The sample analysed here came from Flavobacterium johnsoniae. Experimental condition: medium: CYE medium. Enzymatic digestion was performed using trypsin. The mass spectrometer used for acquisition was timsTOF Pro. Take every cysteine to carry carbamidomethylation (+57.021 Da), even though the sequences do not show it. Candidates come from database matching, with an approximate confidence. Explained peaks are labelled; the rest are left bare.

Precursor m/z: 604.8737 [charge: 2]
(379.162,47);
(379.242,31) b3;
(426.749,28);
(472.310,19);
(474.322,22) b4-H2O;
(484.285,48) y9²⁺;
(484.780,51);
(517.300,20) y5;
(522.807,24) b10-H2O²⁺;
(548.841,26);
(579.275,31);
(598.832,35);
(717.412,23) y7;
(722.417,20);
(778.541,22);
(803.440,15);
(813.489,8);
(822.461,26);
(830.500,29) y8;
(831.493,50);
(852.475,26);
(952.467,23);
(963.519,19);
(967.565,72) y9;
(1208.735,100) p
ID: LKHLISIGEAK (prob. 90%)
Elemental formula: C55H97N15O15 | Theoretical neutral mass: 1207.7289 Da | Precursor mass error: +3.3 ppm | Matched intensity: 45% | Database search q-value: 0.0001